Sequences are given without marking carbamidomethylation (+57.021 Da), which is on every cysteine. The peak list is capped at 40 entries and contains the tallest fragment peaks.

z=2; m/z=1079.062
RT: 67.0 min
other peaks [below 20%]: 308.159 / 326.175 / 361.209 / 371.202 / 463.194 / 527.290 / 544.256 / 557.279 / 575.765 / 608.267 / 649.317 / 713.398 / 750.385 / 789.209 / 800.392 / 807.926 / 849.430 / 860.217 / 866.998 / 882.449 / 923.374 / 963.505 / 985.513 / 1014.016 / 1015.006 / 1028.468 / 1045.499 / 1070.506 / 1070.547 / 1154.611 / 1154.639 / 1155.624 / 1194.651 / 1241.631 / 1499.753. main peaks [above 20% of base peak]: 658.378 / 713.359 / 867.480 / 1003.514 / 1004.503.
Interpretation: SIFHEVSQLISSGNPTVQTL
Confidence: very likely
Lower-ranked matches: none
Modified residues: none
Monoisotopic mass: 2156.1113 Da
Intensity explained: 49%
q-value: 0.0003
Protein's organism: Homo sapiens
Cleavage: one end was not made by the enzyme
What each peak is: y3+ = 361.21; y6+ = 658.38; b6+ = 713.36; b14++ = 750.39; b7+ = 800.39; b16++ = 849.43; y10-H2O+ = 985.51; y10+ = 1003.51; b19-H2O++ = 1004.50; parent-NH3++ = 1070.55; b10+ = 1154.61; b10+ M+1 = 1155.62; b11+ = 1241.63; b14+ = 1499.75

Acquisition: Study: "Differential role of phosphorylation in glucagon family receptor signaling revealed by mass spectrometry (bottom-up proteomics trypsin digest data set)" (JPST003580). This one is from Homo sapiens. Conditions of this sample: strain: FreeStyle 293-F; material: cells; treatment: vehicle (DMSO); time: 10 min. Protein digestion was performed with trypsin.